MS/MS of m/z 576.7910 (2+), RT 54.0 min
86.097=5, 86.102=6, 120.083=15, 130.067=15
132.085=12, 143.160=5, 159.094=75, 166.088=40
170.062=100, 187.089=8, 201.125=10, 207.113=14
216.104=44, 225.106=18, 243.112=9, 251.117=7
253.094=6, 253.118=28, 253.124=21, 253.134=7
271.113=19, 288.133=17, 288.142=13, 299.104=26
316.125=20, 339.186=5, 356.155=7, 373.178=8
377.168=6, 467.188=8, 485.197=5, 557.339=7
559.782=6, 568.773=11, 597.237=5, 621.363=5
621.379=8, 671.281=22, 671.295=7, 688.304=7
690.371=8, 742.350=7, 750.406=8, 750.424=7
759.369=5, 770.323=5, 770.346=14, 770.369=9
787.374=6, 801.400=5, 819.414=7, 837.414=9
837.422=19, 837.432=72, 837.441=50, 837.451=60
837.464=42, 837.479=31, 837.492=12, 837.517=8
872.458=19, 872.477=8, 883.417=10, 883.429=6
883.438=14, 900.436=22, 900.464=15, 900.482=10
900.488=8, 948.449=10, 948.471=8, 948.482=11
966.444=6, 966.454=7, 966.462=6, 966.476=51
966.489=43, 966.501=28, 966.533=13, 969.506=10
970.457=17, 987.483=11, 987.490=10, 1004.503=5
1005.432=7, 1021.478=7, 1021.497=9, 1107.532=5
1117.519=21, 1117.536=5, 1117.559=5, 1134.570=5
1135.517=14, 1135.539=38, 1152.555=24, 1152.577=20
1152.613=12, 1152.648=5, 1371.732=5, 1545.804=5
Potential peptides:
#1 WESERVLSF: 99%
Formula: C53H77N13O16
Calculated mass: 1151.5611 Da
Mass error: +5.5 ppm
Intensity explained: 32%
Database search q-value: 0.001
Source protein: AP-3 complex subunit mu-1 (AP3M1, Q9Y2T2)
Position in protein: 242-250
Precursor neutral mass: 1151.567 Da
Assigned peaks: 86.10 = L/I immonium; 120.08 = F immonium; 159.09 = W immonium; 166.09 = y1; 253.12 = y2; 288.13 = a2; 316.13 = b2; 373.18 = int. SER; 621.38 = y5; 671.28 = b5-NH3; 688.30 = b5; 750.41 = y6; 759.37 = a6; 770.35 = b6-NH3; 787.37 = b6; 819.41 = y7-H2O; 837.45 = y7; 872.46 = a7; 883.43 = b7-NH3; 900.46 = b7; 948.48 = y8-H2O; 966.49 = y8; 969.51 = b8-H2O; 970.46 = b8-NH3; 987.49 = b8; 1152.58 = prec

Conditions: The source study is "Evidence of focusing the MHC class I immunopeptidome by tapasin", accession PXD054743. The biological material was derived from Homo sapiens. Recorded for this sample: strain: LCL 721.220; material: B-lymphoblast cell line; genotype: HLA-B*44:05 W147A mutant with tapasin; extract: MHC class I immunoaffinity purified peptides, acid eluted; fraction: 4. The analysis was done without digesting the sample with a protease. Recorded on TripleTOF 5600.